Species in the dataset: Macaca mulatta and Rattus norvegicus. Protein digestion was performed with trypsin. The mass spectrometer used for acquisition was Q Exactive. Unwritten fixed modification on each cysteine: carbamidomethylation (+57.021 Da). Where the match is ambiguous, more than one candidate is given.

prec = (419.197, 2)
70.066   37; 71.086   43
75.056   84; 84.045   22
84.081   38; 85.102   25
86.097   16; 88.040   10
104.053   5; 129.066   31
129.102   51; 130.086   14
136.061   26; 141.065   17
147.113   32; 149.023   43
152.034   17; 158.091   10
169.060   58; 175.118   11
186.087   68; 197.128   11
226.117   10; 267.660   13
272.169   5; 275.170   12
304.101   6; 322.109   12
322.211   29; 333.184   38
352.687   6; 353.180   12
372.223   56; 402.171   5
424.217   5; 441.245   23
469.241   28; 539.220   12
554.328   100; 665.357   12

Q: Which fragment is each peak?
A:
147.113,y1
275.170,y3
372.223,y4
539.220,y5
186.087,b2
129.102,y1-H2O
130.086,y1-NH3
441.245,y5-H3PO4
554.328,y6-H3PO4
169.060,b2-NH3
158.091,a2
129.066,int(GA)
226.117,int(PGA)
70.066,immonium P
84.045,immonium Q-NH3
84.081,immonium K-NH3
86.097,immonium L/I

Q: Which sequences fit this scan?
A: GQLS[+79.9663]PGAK (0.99)

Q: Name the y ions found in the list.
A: y1, y3, y4 and y5.

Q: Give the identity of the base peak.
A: For m/z 554.328, the assignment is y6-H3PO4: the last 6 residues (LSPGAK), charge 1+ after loss of phosphoric acid.

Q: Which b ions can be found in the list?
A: b2.